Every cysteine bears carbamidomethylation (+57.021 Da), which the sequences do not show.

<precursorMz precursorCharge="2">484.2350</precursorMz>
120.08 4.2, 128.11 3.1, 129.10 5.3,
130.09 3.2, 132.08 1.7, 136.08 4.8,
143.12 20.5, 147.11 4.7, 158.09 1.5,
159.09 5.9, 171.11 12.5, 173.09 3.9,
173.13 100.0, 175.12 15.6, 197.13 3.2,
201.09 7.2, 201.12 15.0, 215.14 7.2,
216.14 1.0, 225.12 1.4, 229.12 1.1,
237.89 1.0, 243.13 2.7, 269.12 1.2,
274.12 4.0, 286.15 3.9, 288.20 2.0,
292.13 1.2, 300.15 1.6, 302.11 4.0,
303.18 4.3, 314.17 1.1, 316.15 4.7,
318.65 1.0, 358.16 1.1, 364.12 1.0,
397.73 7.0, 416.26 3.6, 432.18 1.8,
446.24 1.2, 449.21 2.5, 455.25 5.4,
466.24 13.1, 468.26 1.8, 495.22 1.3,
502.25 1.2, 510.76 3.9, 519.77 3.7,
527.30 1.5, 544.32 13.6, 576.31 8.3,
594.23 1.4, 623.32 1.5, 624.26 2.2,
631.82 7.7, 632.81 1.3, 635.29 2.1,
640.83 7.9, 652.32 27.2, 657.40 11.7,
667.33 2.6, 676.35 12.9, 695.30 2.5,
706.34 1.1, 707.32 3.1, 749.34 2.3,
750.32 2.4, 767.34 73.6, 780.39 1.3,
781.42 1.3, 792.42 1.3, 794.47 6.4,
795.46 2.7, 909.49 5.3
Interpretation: SIDWYQR (very strong)
Backbone bonds with an ion: 5 of 6
Species: Caenorhabditis elegans
Observed mass: 966.455 Da
Order taken from the database: S1-I2
Explained peaks:
175.12 → y1
303.18 → y2
466.24 → y3
652.32 → y4
767.34 → y5
201.12 → b2
316.15 → b3
158.09 → y1-17
286.15 → y2-17
449.21 → y3-17
635.29 → y4-17
749.34 → y5-18
750.32 → y5-17
173.13 → a2
229.12 → ID internal
274.12 → DW-28 internal
292.13 → YQ internal
302.11 → DW internal
136.08 → imm Y
159.09 → imm W

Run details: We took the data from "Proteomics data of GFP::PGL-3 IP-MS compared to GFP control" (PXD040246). The sample analysed here came from Caenorhabditis elegans. Experimental condition: material: embryos; treatment: heat stress (26 °C); extract: GFP-Trap immunoprecipitation. Cleaved with trypsin. The spectra come from Orbitrap Exploris 480, and fragmentation was by HCD.